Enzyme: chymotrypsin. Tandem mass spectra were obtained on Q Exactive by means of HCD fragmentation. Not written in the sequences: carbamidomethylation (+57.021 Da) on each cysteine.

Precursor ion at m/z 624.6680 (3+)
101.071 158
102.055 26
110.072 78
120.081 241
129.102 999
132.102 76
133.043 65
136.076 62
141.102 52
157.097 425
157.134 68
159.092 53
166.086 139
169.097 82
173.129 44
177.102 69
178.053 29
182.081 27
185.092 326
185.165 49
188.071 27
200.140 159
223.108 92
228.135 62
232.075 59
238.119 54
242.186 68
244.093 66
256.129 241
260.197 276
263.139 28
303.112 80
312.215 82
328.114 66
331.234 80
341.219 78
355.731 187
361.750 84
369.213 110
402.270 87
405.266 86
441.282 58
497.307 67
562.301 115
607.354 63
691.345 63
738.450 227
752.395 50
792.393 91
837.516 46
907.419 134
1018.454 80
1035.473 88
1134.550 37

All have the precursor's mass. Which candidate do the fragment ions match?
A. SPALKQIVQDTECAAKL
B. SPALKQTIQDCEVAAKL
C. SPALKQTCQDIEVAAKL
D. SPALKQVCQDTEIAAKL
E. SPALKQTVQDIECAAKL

Answer: A
Count of matched b and y ions: 17 for A, 9 for B, 9 for C, 9 for D and 11 for E.

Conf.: near certain, 99%
Fragment annotation:
* 132.102 = y(1)
* 260.197 = y(2)
* 331.234 = y(3)
* 402.270 = y(4)
* 562.301 = y(5)
* 691.345 = y(6)
* 792.393 = y(7)
* 907.419 = y(8)
* 1035.473 = y(9)
* 1134.550 = y(10)
* 752.395 = y(13)++
* 185.092 = b(2)
* 256.129 = b(3)
* 369.213 = b(4)
* 497.307 = b(5)
* 738.450 = b(7)
* 837.516 = b(8)
* 242.186 = y(2)-H2O
* 1018.454 = y(9)-NH3
* 238.119 = b(3)-H2O
* 607.354 = b(6)-H2O
* 157.097 = a(2)
* 228.135 = a(3)
* 341.219 = a(4)
* 141.102 = internal PA-CO
* 169.097 = internal PA
* 200.140 = internal AK
* 232.075 = internal CA
* 244.093 = internal QD
* 303.112 = internal CAA
* 441.282 = internal ALKQ
* 101.071 = imm. Q
* 102.055 = imm. E
* 133.043 = imm. C(cam)